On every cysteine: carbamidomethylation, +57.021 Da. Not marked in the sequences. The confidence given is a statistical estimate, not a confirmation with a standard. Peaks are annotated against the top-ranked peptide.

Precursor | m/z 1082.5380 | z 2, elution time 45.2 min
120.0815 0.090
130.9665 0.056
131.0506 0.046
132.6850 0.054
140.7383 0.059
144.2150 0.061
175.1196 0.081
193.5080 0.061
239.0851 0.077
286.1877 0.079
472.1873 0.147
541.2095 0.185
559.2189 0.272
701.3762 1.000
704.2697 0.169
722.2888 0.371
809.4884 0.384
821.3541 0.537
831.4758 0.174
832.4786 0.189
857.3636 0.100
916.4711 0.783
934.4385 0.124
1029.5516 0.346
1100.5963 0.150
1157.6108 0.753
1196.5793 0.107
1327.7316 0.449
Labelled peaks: {"y1": 175.12, "y6": 701.38, "y9": 916.47, "y10": 1029.55, "y11": 1100.60, "y12": 1157.61, "imm(F)": 120.08}
Leading candidate: FGQAATMEGIGAIGGTPPAFNR at M+1
Certainty: very likely, 90%
Modified residues: none | Chemical formula: C95H147N27O29S | Matched intensity: 46% | Bond coverage: 6 of 21 | Protein match: Non-POU domain-containing octamer-binding protein (NONO, Q15233) | Location: 435-456 | Taxon: Homo sapiens | Measured neutral mass: 2163.061 Da (M+1 peak)

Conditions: Taxon: Homo sapiens. The protein sample was treated with trypsin for digestion. Fragmentation type: HCD.